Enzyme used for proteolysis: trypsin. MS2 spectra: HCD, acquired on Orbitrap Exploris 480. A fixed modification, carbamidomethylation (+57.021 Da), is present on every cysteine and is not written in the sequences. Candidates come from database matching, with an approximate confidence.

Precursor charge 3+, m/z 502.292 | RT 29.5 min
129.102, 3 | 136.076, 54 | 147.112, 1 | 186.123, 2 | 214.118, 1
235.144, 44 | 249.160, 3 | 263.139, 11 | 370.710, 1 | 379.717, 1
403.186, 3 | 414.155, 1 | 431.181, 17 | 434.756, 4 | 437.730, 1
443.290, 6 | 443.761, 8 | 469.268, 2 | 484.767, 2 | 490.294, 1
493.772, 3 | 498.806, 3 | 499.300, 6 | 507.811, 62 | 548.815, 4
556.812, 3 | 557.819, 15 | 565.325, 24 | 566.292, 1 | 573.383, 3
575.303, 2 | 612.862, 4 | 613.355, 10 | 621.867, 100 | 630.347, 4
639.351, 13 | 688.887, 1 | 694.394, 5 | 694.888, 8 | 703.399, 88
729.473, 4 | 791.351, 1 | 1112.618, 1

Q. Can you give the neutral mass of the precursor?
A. Result 1503.854 Da; calc: (m/z − 1.00728) × 3.

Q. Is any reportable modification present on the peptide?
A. No, nothing to report.

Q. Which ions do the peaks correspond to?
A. y1-H2O at 129.102, imm(Y) at 136.076, y1 at 147.112, a2 at 235.144, b2 at 263.139, y8++ at 443.290, y12+++ at 469.268, y9-H2O++ at 498.806, y9-NH3++ at 499.300, y9++ at 507.811, y10-NH3++ at 556.812, y10++ at 565.325, y5 at 573.383, y11-H2O++ at 612.862, y11-NH3++ at 613.355, y11++ at 621.867, y12-H2O++ at 694.394, y12-NH3++ at 694.888, y12++ at 703.399, y7 at 729.473, y10-NH3 at 1112.618

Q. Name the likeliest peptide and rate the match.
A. VYLDERGVAARKK [99%]